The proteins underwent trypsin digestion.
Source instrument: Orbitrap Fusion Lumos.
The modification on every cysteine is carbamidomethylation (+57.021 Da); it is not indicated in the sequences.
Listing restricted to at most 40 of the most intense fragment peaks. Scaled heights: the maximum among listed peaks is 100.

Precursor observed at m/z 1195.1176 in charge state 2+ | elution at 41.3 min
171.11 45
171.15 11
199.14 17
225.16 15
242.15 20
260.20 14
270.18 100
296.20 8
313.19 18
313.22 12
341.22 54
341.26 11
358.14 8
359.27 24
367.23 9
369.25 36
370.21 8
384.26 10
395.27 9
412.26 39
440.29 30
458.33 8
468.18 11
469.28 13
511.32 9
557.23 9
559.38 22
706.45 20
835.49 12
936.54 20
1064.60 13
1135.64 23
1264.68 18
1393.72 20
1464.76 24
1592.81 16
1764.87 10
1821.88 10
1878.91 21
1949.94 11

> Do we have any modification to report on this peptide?
No, none to report.

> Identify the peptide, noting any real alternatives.
AVVVAAGGGDGAAEEAQTEFTVVLK [0.99]

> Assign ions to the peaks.
171.11 b2+; 171.15 internal VV-CO; 199.14 internal VV; 242.15 internal VAA; 260.20 y2+; 270.18 b3+; 341.22 internal VVAA; 341.26 y3-H2O+; 359.27 y3+; 369.25 b4+; 440.29 b5+; 458.33 y4+; 511.32 b6+; 559.38 y5+; 706.45 y6+; 835.49 y7+; 936.54 y8+; 1064.60 y9+; 1135.64 y10+; 1264.68 y11+; 1393.72 y12+; 1464.76 y13+; 1592.81 y15+; 1764.87 y17+; 1821.88 y18+; 1878.91 y19+; 1949.94 y20+

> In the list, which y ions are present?
y2, y3, y4, y5, y6, y7, y8, y9, y10, y11, y12, y13, y15, y17, y18, y19 and y20.

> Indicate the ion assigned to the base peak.
Peak m/z 270.18 -> b3+: the first 3 residues (AVV), charge 1+.